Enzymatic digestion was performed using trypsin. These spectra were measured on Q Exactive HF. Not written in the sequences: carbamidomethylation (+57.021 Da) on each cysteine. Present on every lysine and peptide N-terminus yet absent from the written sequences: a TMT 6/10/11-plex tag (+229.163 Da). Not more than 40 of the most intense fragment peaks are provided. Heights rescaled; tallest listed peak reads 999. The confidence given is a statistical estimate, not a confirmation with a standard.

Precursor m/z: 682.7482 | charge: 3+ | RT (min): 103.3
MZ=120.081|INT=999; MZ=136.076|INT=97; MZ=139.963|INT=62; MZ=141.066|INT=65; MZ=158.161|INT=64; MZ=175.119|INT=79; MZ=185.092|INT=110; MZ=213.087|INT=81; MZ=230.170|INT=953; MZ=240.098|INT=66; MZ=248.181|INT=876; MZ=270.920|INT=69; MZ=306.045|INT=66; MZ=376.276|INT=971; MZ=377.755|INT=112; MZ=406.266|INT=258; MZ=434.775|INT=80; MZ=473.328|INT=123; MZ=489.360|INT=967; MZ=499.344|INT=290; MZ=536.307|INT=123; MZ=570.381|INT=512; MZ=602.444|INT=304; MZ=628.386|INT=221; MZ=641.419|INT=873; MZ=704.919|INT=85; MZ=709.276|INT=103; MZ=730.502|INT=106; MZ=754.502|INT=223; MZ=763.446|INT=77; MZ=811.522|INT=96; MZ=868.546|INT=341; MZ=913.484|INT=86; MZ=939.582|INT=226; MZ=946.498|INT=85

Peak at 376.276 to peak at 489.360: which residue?
Subtraction gives 113.084, which matches the residue mass of leucine or isoleucine (L/I) (113.084).

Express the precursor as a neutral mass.
Applying (m/z − 1.00728) × 3 yields 2045.223 Da.

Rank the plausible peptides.
- IGVAAIGGAFTEQILK: very high

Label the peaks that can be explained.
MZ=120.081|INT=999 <F immonium>; MZ=136.076|INT=97 <?>; MZ=139.963|INT=62 <?>; MZ=141.066|INT=65 <?>; MZ=158.161|INT=64 <?>; MZ=175.119|INT=79 <?>; MZ=185.092|INT=110 <?>; MZ=213.087|INT=81 <?>; MZ=230.170|INT=953 <whole tag>; MZ=240.098|INT=66 <?>; MZ=248.181|INT=876 <?>; MZ=270.920|INT=69 <?>; MZ=306.045|INT=66 <?>; MZ=376.276|INT=971 <y1>; MZ=377.755|INT=112 <?>; MZ=406.266|INT=258 <?>; MZ=434.775|INT=80 <?>; MZ=473.328|INT=123 <?>; MZ=489.360|INT=967 <y2>; MZ=499.344|INT=290 <b3>; MZ=536.307|INT=123 <?>; MZ=570.381|INT=512 <b4>; MZ=602.444|INT=304 <y3>; MZ=628.386|INT=221 <?>; MZ=641.419|INT=873 <b5>; MZ=704.919|INT=85 <?>; MZ=709.276|INT=103 <?>; MZ=730.502|INT=106 <y4>; MZ=754.502|INT=223 <b6>; MZ=763.446|INT=77 <?>; MZ=811.522|INT=96 <b7>; MZ=868.546|INT=341 <b8>; MZ=913.484|INT=86 <?>; MZ=939.582|INT=226 <b9>; MZ=946.498|INT=85 <?>

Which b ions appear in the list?
b3, b4, b5, b6, b7, b8 and b9.

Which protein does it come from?
NADP-dependent malic enzyme (Me1, P06801), residues 377 to 392.